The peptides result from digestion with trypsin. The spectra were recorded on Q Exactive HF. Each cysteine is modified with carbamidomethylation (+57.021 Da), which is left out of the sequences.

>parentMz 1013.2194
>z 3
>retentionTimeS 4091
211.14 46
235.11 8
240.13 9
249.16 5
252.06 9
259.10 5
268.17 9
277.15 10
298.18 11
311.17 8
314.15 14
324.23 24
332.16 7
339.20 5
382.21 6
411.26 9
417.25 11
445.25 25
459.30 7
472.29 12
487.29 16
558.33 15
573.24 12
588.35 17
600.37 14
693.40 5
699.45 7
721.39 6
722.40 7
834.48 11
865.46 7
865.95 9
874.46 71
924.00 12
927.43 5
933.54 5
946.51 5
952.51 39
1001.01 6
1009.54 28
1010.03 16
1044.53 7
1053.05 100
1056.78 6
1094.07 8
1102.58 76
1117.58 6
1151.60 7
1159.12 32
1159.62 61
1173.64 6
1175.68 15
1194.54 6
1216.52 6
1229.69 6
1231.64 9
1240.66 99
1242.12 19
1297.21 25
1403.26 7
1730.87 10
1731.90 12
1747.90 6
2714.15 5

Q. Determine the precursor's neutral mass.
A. 3036.636 Da; that is (m/z − 1.00728) times 3.

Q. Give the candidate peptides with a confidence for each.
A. FSPLIYLVSNGVPCLSDLLASYRPSLR
Conf.: 99%

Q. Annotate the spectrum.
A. 472.29 = y4, 1175.68 = y10, 588.35 = y10++, 874.46 = y15++, 924.00 = y16++, 952.51 = y17++, 1053.05 = y19++, 1102.58 = y20++, 1159.12 = y21++, 1240.66 = y22++, 235.11 = b2, 332.16 = b3, 445.25 = b4, 558.33 = b5, 721.39 = b6, 834.48 = b7, 933.54 = b8, 1747.90 = b16, 865.46 = y15-H2O++, 865.95 = y15-NH3++, 1001.01 = y18-NH3++, 1044.53 = y19-NH3++, 1094.07 = y20-NH3++, 1231.64 = y22-H2O++, 314.15 = b3-H2O, 1173.64 = b11-H2O, 1730.87 = b16-NH3, 417.25 = a4, 211.14 = int(PL), 249.16 = int(IY-CO), 259.10 = int(SNG), 277.15 = int(IY), 298.18 = int(SPL), 324.23 = int(PLI), 411.26 = int(SPLI), 487.29 = int(PLIY), 573.24 = int(PCLSD), 600.37 = int(PLIYL), 699.45 = int(PLIYLV), 1159.62 = y21++ iso1

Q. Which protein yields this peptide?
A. Apolipophorins (Q9U943, Locusta migratoria), residues 2779 to 2805.

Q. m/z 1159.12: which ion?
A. The peak at m/z 1159.12 comes from y21++, that is, the last 21 residues (LVSNGVPCLSDLLASYRPSLR), charge 2+.